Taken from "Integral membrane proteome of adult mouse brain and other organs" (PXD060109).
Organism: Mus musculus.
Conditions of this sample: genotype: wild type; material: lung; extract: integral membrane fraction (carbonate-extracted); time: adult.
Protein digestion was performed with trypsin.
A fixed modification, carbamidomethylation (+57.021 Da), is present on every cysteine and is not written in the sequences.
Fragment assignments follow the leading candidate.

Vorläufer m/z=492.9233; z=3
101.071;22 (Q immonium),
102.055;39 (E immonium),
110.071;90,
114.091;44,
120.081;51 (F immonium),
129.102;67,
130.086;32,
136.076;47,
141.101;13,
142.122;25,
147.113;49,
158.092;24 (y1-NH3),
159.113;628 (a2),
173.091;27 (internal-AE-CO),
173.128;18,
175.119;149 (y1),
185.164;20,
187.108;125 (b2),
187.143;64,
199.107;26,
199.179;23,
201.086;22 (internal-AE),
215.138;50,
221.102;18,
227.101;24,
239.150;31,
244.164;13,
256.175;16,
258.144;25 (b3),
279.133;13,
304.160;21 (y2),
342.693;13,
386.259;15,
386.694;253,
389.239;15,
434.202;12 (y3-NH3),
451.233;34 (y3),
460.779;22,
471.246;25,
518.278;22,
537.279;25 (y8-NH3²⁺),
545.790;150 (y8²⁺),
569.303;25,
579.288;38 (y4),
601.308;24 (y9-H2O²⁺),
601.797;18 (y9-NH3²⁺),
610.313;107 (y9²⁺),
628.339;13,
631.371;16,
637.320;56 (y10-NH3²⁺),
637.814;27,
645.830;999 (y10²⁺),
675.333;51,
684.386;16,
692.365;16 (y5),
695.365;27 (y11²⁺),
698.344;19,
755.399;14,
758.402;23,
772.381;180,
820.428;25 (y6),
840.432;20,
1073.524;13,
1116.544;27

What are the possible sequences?
* SVAENRQLQFER, firm, 99%

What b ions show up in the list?
b2 and b3.

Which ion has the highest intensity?
m/z 645.830 represents y10²⁺, namely the last 10 residues (AENRQLQFER), charge 2+.